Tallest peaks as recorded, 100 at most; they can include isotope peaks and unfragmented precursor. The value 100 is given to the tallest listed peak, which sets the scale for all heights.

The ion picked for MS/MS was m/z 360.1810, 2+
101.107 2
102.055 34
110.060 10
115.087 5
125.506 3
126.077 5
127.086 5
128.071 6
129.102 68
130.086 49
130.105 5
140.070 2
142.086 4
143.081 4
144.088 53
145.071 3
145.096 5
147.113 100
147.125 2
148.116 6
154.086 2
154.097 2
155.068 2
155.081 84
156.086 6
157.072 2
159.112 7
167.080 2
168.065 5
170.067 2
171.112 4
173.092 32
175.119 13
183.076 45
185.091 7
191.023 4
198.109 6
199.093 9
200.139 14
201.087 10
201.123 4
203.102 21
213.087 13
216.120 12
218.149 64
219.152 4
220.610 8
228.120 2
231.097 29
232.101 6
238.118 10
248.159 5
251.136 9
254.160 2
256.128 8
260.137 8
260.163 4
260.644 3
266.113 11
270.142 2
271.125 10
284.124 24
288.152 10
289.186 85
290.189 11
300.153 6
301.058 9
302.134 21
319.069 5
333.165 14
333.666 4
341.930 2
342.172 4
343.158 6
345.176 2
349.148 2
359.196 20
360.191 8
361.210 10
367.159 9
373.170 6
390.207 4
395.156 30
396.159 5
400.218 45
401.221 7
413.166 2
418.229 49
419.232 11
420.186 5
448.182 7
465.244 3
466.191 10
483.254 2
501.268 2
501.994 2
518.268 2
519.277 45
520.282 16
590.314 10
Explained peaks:
mz,ion
147.113,y1
218.149,y2
289.186,y3
418.229,y4
519.277,y5
590.314,y6
201.087,b2
302.134,b3
129.102,y1-H2O
130.086,y1-NH3
200.139,y2-H2O
201.123,y2-NH3
400.218,y4-H2O
501.268,y5-H2O
251.136,y5-H2O^2+
183.076,b2-H2O
284.124,b3-H2O
413.166,b4-H2O
102.055,a1
173.092,a2
115.087,AA-CO internal
143.081,AA internal
203.102,TE-CO internal
213.087,TE-H2O internal
231.097,TE internal
373.170,ATEA internal
101.107,K immonium
130.105,y1-H2O 13C
148.116,y1 13C
219.152,y2 13C
232.101,TE internal 13C
290.189,y3 13C
401.221,y4-H2O 13C
419.232,y4 13C
520.282,y5 13C
Peptide candidates:
1. EATEAAK, secure, 99%
Mods: none
Chemical formula: C29H50N8O13
Mass error: -3.2 ppm
Share of listed intensity explained: 62%
Backbone bonds with an ion: 6 of 6
Organism: Homo sapiens
Observed mass: 718.347 Da
Residues whose order the peaks leave open: none

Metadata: Organisms in this study: Mycobacterium tuberculosis and Homo sapiens. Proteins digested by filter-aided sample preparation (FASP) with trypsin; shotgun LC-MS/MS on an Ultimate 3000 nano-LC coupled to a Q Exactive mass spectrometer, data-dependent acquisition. Conditions of this sample: material: blood plasma; extract: FASP tryptic digest. Protease: trypsin. Peptides were fragmented with HCD and the spectra were recorded on Q Exactive.